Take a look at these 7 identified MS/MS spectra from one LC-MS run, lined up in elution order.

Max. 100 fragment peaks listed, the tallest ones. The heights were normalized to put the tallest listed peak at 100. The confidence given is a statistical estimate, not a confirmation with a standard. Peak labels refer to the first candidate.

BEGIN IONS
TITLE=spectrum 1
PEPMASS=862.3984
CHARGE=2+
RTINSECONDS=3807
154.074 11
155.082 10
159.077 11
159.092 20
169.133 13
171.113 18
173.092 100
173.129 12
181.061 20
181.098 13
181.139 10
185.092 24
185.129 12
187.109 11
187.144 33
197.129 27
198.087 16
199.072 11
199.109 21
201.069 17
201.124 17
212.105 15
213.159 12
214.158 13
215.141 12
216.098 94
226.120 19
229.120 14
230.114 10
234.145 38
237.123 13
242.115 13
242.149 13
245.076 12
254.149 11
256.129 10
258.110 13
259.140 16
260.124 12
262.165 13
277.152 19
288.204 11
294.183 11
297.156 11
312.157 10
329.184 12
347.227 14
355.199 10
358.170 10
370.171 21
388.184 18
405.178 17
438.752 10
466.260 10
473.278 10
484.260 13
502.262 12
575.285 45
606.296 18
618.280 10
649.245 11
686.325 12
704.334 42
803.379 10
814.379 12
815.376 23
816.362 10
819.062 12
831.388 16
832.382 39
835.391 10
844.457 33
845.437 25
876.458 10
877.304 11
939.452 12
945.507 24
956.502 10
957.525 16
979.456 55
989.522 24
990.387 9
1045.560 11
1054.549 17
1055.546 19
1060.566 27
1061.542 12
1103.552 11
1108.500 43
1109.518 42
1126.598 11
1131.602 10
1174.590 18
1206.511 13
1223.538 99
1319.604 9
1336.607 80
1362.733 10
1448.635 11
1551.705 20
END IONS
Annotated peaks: y2+ +SK at 234.145, y3+ +L at 347.227, y4+ +C[+125.0477] at 575.285, y5+ +E at 704.334, y6+ +Q at 832.382, y7+ +F at 979.456, y8+ +E at 1108.500, y9+ +D at 1223.538, y10+ +L at 1336.607, y12+ +SQ at 1551.705, b2+ +TA at 173.092, b3+ +S at 260.124, b4+ +Q at 388.184, y5-H2O+ at 686.325, y6-H2O+ at 814.379, y9-NH3+ at 1206.511, y10-NH3+ at 1319.604, b2-H2O+ at 155.082, b3-H2O+ at 242.115, b4-H2O+ at 370.171, internal SQL at 329.184, internal EFQ at 405.178
Peptide call: TASQLDEFQEC[+125.0477]LSK
Probability: 90%
Not ruled out: none

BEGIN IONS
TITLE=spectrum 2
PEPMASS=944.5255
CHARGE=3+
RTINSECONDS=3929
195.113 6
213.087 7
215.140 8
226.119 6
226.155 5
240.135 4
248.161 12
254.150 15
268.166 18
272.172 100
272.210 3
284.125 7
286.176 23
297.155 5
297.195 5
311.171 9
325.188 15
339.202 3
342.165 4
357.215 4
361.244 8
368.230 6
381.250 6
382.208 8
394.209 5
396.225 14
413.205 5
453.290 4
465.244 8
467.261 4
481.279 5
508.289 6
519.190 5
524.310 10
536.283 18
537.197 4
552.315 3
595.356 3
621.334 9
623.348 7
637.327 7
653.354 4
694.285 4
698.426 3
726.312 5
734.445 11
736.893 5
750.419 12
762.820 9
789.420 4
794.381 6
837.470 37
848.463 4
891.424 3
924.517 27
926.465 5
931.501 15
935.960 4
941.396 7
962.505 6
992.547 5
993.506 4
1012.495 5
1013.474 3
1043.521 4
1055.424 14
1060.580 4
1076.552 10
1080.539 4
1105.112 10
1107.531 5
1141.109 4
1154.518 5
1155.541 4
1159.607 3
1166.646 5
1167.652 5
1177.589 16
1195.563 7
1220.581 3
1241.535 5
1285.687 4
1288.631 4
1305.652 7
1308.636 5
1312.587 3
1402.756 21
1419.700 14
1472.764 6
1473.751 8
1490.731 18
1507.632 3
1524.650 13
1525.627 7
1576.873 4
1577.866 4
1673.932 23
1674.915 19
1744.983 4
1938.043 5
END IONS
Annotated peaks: y2+ +PR at 272.172, y6+ at 698.426, y8+ +PE at 924.517, y10+ +EI at 1166.646, y13+ +PAK(gg) at 1576.873, y14+ +P at 1673.932, y14++ at 837.470, y15+ +A at 1744.983, y18++ +PAA at 992.547, y21++ +PGA at 1105.112, b4+ at 325.188, b5+ +G at 382.208, b6+ +V at 481.279, b7+ +A at 552.315, b8+ +A at 623.348, b11+ +PGA at 848.463, a4+ at 297.195, a8+ at 595.356, internal APG at 226.119, internal AAP at 240.135, internal GVP at 254.150, internal AAPG at 297.155, internal GVPG at 311.171, internal VAAP at 339.202, internal PGAPA at 394.209, internal PGVAA at 396.225, internal PGAPAA at 465.244, internal PPAK(gg) at 508.289, internal PEVLVD at 653.354, internal PPAK(gg)EI at 750.419, y10+ isotope at 1167.652, y13+ isotope at 1577.866
Peptide call: AGVPGVAAPGAPAAAPPAK(gg)EIPEVLVDPR
Probability: 90%
Not ruled out: none

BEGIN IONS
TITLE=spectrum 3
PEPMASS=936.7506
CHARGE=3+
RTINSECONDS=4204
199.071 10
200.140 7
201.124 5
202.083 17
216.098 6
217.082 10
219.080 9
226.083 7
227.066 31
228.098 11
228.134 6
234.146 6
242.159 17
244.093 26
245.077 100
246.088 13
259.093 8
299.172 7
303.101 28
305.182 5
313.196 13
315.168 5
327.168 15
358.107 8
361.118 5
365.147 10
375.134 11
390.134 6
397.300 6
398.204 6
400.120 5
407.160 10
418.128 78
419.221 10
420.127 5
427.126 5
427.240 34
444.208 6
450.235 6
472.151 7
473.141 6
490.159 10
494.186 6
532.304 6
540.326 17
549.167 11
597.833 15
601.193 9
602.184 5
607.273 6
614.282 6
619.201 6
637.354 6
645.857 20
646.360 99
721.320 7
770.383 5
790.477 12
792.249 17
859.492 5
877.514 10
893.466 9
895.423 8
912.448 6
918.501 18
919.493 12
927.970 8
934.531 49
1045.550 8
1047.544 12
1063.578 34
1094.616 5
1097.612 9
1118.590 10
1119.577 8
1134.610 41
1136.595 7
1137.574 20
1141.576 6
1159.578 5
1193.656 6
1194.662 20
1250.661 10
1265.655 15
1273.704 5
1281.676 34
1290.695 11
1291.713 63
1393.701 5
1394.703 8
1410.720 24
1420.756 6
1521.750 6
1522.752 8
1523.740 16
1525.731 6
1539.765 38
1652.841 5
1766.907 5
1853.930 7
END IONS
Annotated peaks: y2+ +SK at 234.146, y3+ +A at 305.182, y4+ +N at 419.221, y5+ +I at 532.304, y8+ +GSK(gg) at 918.501, y9+ +E at 1047.544, y10+ +A at 1118.590, y11+ +F at 1265.655, y12+ +E at 1394.703, y13+ +E at 1523.740, b2+ +(ac)-ME at 303.101, b3+ +D at 418.128, b3-H2O+ at 400.120, a3+ at 390.134
Peptide call: (ac)-MEDM(ox)NEYSNIEEFAEGSK(gg)INASK
Probability: 90%
Not ruled out: none

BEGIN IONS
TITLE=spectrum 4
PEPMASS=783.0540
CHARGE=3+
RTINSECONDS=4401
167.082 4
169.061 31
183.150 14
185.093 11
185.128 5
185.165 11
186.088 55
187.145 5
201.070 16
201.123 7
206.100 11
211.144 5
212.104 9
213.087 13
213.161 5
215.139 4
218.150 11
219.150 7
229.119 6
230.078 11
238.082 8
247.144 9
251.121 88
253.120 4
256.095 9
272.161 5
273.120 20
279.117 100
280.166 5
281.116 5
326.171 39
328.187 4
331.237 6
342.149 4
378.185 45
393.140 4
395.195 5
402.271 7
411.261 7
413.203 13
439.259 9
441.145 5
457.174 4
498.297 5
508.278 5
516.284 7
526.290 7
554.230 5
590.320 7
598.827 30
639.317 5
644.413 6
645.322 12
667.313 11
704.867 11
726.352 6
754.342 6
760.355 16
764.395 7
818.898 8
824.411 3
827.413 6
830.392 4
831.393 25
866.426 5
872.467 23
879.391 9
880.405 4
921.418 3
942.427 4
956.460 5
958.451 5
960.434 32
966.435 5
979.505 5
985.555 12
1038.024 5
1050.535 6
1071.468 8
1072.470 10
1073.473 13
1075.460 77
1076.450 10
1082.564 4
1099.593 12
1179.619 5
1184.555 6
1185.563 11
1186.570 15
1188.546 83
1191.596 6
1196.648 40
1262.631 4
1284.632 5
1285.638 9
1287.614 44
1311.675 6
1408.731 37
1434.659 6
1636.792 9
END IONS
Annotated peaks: y2+ +AK at 218.150, y3+ +L at 331.237, y4+ +A at 402.271, y5+ +K[+114.0429] at 644.413, y6+ +C[+125.0477] at 872.467, y7+ +L at 985.555, y8+ +N at 1099.593, y9+ +P at 1196.648, y9++ at 598.827, y10+ +D at 1311.675, y11+ +P at 1408.731, y11++ at 704.867, y12+ +C[+125.0477] at 1636.792, y12++ at 818.898, y16++ at 1038.024, b2+ +GQ at 186.088, b3+ +S at 273.120, y2-NH3+ at 201.123, y8-NH3+ at 1082.564, y9-NH3+ at 1179.619, y9-NH3++ at 590.320, y13-H2O++ at 866.426, b2-NH3+ at 169.061, b3-NH3+ at 256.095, b8-H2O+ at 921.418, internal PLD at 326.171, internal SPLD at 413.203, internal PLDL at 439.259, internal C[+125.0477]PD at 441.145, internal DLC[+125.0477] at 457.174, internal DLC[+125.0477]P at 554.230, internal PLDLC[+125.0477] at 667.313
Peptide call: GQSPLDLC[+125.0477]PDPNLC[+125.0477]K[+114.0429]ALAK
Probability: 90%
Not ruled out: none

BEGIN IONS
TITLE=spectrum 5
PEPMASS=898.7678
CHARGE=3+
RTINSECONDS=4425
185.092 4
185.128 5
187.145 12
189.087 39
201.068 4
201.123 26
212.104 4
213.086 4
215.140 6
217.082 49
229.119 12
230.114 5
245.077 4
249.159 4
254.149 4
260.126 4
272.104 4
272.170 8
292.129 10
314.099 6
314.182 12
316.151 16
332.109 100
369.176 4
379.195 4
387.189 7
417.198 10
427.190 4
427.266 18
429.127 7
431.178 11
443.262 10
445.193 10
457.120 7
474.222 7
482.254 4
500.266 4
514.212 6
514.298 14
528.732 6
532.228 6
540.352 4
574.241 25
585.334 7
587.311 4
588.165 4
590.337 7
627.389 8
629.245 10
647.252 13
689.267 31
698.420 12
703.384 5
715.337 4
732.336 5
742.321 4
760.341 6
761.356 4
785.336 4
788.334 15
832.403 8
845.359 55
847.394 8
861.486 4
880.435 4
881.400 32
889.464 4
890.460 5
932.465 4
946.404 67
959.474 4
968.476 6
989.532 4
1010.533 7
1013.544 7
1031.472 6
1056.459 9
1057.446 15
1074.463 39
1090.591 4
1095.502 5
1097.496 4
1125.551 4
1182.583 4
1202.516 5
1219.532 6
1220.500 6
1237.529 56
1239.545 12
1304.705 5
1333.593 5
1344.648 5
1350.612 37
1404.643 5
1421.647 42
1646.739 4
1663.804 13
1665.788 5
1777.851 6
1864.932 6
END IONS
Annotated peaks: y4+ at 574.241, y5+ +D at 689.267, y6+ +V at 788.334, y7+ +G at 845.359, y8+ +T at 946.404, y9+ +Q at 1074.463, y10+ +Y at 1237.529, y11+ +L at 1350.612, y12+ +A at 1421.647, y13++ +K[+114.0429] at 832.403, y15++ +SL at 932.465, y19++ at 1125.551, b2+ +SE at 217.082, b3+ +D at 332.109, b4+ +L at 445.193, b5+ +S at 532.228, b6+ +D at 647.252, b7+ +I at 760.341, y9-H2O+ at 1056.459, y9-NH3+ at 1057.446, y9-H2O++ at 528.732, y10-NH3+ at 1220.500, y11-NH3+ at 1333.593, y14-NH3++ at 880.435, b3-H2O+ at 314.099, b5-H2O+ at 514.212, b6-H2O+ at 629.245, b7-H2O+ at 742.321, a2+ at 189.087, a4+ at 417.198, a7+ at 732.336, internal IA at 185.128, internal LS at 201.123, internal QT-H2O at 212.104, internal DL at 229.119, internal QT at 230.114, internal ED at 245.077, internal YQ at 292.129, internal K[+114.0429]A at 314.182, internal DLS at 316.151, internal SDIA at 387.189, internal LK[+114.0429]A at 427.266, internal DLSD at 431.178, internal SLK[+114.0429] at 443.262, internal ASLK[+114.0429] at 514.298, internal LK[+114.0429]AL at 540.352
Peptide call: SEDLSDIASLK[+114.0429]ALYQTGVDNC[+125.0477]GR
Probability: 90%
Not ruled out: none

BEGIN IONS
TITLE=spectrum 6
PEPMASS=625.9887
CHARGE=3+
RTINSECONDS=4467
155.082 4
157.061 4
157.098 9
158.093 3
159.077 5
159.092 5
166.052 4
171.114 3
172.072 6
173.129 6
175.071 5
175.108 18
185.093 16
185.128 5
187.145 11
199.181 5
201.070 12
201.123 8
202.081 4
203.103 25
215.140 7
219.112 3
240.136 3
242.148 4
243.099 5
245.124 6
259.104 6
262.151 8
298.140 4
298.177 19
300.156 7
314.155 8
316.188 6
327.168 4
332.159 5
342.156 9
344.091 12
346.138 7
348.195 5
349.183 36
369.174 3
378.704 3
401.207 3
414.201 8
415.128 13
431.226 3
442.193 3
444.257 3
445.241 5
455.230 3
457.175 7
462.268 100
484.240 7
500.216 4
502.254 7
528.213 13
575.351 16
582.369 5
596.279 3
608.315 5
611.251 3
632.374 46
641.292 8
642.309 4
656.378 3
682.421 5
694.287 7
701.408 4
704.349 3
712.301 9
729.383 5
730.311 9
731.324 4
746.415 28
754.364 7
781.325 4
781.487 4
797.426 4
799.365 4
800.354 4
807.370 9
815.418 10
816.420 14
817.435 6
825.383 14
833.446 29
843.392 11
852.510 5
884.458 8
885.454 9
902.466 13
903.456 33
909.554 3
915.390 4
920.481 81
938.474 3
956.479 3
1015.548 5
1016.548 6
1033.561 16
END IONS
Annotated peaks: y2+ +SR at 262.151, y3+ +S at 349.183, y4+ +I at 462.268, y5+ +I at 575.351, y6+ +G at 632.374, y7+ +N at 746.415, y8+ +S at 833.446, y9+ +S at 920.481, y10+ +I at 1033.561, b2+ +TT at 203.103, b3+ +L at 316.188, b5+ +AD at 502.254, b6+ +C[+125.0477] at 730.311, b7+ +L at 843.392, b8+ +I at 956.479, y1-NH3+ at 158.093, y2-NH3+ at 245.124, y3-NH3+ at 332.159, y4-H2O+ at 444.257, y4-NH3+ at 445.241, y7-NH3+ at 729.383, y8-NH3+ at 816.420, y9-H2O+ at 902.466, y9-NH3+ at 903.456, y10-H2O+ at 1015.548, y10-NH3+ at 1016.548, b2-H2O+ at 185.093, b3-H2O+ at 298.177, b5-H2O+ at 484.240, b6-H2O+ at 712.301, b7-H2O+ at 825.383, b8-H2O+ at 938.474, a2+ at 175.108, internal SS-H2O at 157.061, internal GI at 171.114, internal NG at 172.072, internal IS-CO at 173.129, internal SS at 175.071, internal LA at 185.128, internal TL-CO at 187.145, internal IS at 201.123, internal SN at 202.081, internal TL at 215.140, internal SNG at 259.104, internal LAD at 300.156, internal DC[+125.0477] at 344.091, internal SSNG at 346.138, internal TLAD at 401.207, internal ADC[+125.0477] at 415.128, internal C[+125.0477]LI at 455.230, internal DC[+125.0477]L at 457.175, internal LADC[+125.0477] at 528.213
Peptide call: TTLADC[+125.0477]LISSNGIISSR
Probability: 90%
Not ruled out: none

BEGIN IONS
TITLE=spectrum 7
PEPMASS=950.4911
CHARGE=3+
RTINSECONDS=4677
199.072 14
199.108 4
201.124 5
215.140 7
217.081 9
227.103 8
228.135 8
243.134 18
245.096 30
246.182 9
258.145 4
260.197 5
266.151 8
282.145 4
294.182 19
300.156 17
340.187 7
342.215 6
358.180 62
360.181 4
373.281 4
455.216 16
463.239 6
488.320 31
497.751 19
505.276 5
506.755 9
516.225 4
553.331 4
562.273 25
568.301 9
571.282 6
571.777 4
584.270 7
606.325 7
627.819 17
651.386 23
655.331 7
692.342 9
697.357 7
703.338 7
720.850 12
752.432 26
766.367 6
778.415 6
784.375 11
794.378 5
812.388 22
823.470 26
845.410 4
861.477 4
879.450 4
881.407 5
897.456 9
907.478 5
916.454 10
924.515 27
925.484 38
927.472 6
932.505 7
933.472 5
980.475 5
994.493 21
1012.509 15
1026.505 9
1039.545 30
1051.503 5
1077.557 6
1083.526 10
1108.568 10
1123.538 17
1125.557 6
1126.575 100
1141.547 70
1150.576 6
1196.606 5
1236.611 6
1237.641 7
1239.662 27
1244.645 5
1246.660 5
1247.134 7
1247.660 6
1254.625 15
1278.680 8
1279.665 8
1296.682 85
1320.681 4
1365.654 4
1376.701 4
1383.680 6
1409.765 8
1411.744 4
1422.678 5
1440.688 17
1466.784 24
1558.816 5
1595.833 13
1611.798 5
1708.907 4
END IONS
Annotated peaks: y2+ +VK at 246.182, y3+ +K(gg) at 488.320, y4+ +Y at 651.386, y5+ +T at 752.432, y6+ +A at 823.470, y7+ +T at 924.515, y8+ +D at 1039.545, y9+ +S at 1126.575, y10+ +L at 1239.662, y11+ +G at 1296.682, y12+ +L at 1409.765, y13+ +G at 1466.784, y14+ +E at 1595.833, y15+ +L at 1708.907, b2+ +M(ox)P at 245.096, b3+ +I at 358.180, b5+ +PE at 584.270, b6+ +L at 697.357, b7+ +D at 812.388, b9+ +LS at 1012.509, b10+ +E at 1141.547, b11+ +L at 1254.625, b12+ +E at 1383.680, b13+ +G at 1440.688, y9-H2O+ at 1108.568, y11-H2O+ at 1278.680, y11-NH3+ at 1279.665, y22-H2O++ at 1237.641, b3-CH4SO+ at 294.182, b7-H2O+ at 794.378, b8-CH4SO+ at 861.477, b9-H2O+ at 994.493, b10-H2O+ at 1123.538, b11-H2O+ at 1236.611, b12-H2O+ at 1365.654, b13-CH4SO+ at 1376.701, b13-H2O+ at 1422.678, internal SE-H2O at 199.072, internal PE-CO at 199.108, internal LS at 201.124, internal EL-CO at 215.140, internal SE at 217.081, internal PE at 227.103, internal GLG at 228.135, internal EL at 243.134, internal GLS at 258.145, internal LEG-H2O at 282.145, internal LEG at 300.156, internal IPE at 340.187, internal K(gg)V at 342.215, internal PELD at 455.216, internal YK(gg)V at 505.276, internal PELDL at 568.301, internal TYK(gg)V at 606.325, internal PELDLS at 655.331
Peptide call: M(ox)PIPELDLSELEGLGLSDTATYK(gg)VK
Probability: 90%
Not ruled out: PM(ox)IPELDLSELEGLGLSDTATYK(gg)VK (confidence 5%)
Two adjacent residues could be the other way round.

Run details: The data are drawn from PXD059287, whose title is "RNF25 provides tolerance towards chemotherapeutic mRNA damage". The analysed material came from Homo sapiens. Sample conditions: strain: HAP1; material: cells; dose: 5 µM; time: 4 hours; extract: diGly (ubiquitin remnant) peptide enrichment. The protease used was trypsin. The instrument in this experiment was Q Exactive Plus; ions were fragmented by HCD.